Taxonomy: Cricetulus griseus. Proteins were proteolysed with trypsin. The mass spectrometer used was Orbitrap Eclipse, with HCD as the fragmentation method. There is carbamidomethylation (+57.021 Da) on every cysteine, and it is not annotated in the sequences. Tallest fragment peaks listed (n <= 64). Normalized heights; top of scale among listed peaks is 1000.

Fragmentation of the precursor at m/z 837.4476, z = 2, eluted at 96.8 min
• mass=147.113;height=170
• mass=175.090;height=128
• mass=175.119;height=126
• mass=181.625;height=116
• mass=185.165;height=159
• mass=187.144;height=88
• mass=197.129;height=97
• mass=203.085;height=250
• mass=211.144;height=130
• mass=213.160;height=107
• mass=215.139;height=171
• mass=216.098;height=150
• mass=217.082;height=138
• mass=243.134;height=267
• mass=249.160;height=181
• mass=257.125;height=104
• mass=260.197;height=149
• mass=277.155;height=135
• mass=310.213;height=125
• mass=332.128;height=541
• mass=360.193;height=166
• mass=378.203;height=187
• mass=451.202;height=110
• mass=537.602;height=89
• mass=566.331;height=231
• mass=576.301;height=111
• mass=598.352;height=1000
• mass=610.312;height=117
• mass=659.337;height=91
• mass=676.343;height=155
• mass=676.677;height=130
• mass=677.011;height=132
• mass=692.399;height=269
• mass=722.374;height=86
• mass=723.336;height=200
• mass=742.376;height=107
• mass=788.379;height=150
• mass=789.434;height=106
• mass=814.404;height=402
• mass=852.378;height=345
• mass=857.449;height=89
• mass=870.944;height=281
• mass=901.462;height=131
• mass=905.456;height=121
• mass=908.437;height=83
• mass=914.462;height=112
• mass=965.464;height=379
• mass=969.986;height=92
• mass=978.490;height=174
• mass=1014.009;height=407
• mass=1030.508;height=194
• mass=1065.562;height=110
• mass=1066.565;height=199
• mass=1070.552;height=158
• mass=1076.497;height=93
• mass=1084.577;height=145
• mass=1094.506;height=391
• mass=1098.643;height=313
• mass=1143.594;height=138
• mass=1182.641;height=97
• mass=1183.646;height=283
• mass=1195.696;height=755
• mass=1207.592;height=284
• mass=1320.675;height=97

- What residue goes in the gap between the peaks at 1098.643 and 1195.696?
  The residue mass of proline (P) is 97.053, which matches the gap of 97.053.

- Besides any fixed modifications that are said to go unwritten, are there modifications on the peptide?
  No, nothing to report.

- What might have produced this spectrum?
  MAEFPPLVAEDITLK [99%]

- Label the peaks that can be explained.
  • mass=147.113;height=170 y1
• mass=175.090;height=128 a2
• mass=175.119;height=126 ?
• mass=181.625;height=116 ?
• mass=185.165;height=159 ?
• mass=187.144;height=88 ?
• mass=197.129;height=97 ?
• mass=203.085;height=250 b2
• mass=211.144;height=130 ?
• mass=213.160;height=107 ?
• mass=215.139;height=171 ?
• mass=216.098;height=150 ?
• mass=217.082;height=138 ?
• mass=243.134;height=267 ?
• mass=249.160;height=181 ?
• mass=257.125;height=104 ?
• mass=260.197;height=149 y2
• mass=277.155;height=135 ?
• mass=310.213;height=125 PLV internal
• mass=332.128;height=541 b3
• mass=360.193;height=166 ?
• mass=378.203;height=187 ?
• mass=451.202;height=110 ?
• mass=537.602;height=89 ?
• mass=566.331;height=231 ?
• mass=576.301;height=111 ?
• mass=598.352;height=1000 y11++
• mass=610.312;height=117 ?
• mass=659.337;height=91 ?
• mass=676.343;height=155 ?
• mass=676.677;height=130 ?
• mass=677.011;height=132 ?
• mass=692.399;height=269 ?
• mass=722.374;height=86 ?
• mass=723.336;height=200 ?
• mass=742.376;height=107 ?
• mass=788.379;height=150 ?
• mass=789.434;height=106 y7
• mass=814.404;height=402 ?
• mass=852.378;height=345 ?
• mass=857.449;height=89 ?
• mass=870.944;height=281 ?
• mass=901.462;height=131 ?
• mass=905.456;height=121 ?
• mass=908.437;height=83 ?
• mass=914.462;height=112 ?
• mass=965.464;height=379 ?
• mass=969.986;height=92 ?
• mass=978.490;height=174 ?
• mass=1014.009;height=407 ?
• mass=1030.508;height=194 ?
• mass=1065.562;height=110 ?
• mass=1066.565;height=199 ?
• mass=1070.552;height=158 ?
• mass=1076.497;height=93 ?
• mass=1084.577;height=145 ?
• mass=1094.506;height=391 ?
• mass=1098.643;height=313 y10
• mass=1143.594;height=138 ?
• mass=1182.641;height=97 ?
• mass=1183.646;height=283 ?
• mass=1195.696;height=755 y11
• mass=1207.592;height=284 ?
• mass=1320.675;height=97 ?
Probably co-isolated: IVKPNGEKPDEFESGISQALLELEM[Oxidation]NSDLK/4 at m/z 837.43, with b2 213.160, y5 576.301, y6 723.336, y7 852.378, y8 965.464, y9 1094.506, y10 1207.592, y11 1320.675